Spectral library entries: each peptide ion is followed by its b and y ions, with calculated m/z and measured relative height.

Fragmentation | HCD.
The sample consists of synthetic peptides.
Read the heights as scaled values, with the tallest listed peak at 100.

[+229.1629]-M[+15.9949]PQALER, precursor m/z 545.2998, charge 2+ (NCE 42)
175.1190:100 = y1
304.1616:6 = y2
357.2007:2 = y6^2
377.2056:19 = b1
417.2456:3 = y3
488.2827:8 = y4
602.3170:7 = b3
616.3413:3 = y5
673.3541:9 = b4
713.3940:83 = y6
786.4381:3 = b5

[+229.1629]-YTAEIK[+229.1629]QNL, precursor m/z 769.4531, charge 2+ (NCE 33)
246.1448:3 = y2
366.2343:8 = y4^2
374.2034:3 = y3
393.2336:98 = b1
494.2812:48 = b2
565.3184:31 = b3
582.8551:79 = b6^2
646.8843:78 = b7^2
694.3609:80 = b4
703.9058:100 = b8^2
731.4613:55 = y4
807.4450:43 = b5
844.5453:41 = y5
973.5880:19 = y6
1044.6251:27 = y7
1145.6727:52 = y8
1164.7029:3 = b6

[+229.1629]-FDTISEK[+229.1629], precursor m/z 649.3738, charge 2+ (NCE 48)
376.2757:42 = y1
377.2386:24 = b1
492.2656:100 = b2
505.3183:11 = y2
592.3503:28 = y3
593.3132:37 = b3
705.4344:7 = y4
706.3973:9 = b4
793.4293:6 = b5
806.4821:7 = y5
921.5090:3 = y6
922.4719:3 = b6

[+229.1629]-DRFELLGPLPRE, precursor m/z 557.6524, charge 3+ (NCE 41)
148.0604:3 = y1
251.1528:28 = b2^2
306.1792:8 = y5^2
324.6870:3 = b3^2
345.1971:16 = b1
389.2083:73 = b4^2
401.2143:38 = y3
445.7503:27 = b5^2
501.2982:7 = b2
502.2923:22 = b6^2
514.2984:13 = y4
530.8030:100 = b7^2
579.3295:52 = b8^2
611.3511:35 = y5
635.8715:28 = b9^2
663.8801:16 = y11^2
668.3726:77 = y6
684.3979:4 = b10^2
777.4092:9 = b4
781.4567:30 = y7
890.4933:10 = b5
894.5407:17 = y8
1003.5774:3 = b6
1023.5833:6 = y9
1060.5989:15 = b7
1170.6517:6 = y10

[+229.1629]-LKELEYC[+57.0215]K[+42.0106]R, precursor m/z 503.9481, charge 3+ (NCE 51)
175.1190:100 = y1
345.2245:34 = y2
471.3492:93 = b2
505.2551:47 = y3
600.3918:48 = b3
668.3185:37 = y4
797.3610:19 = y5
910.4451:3 = y6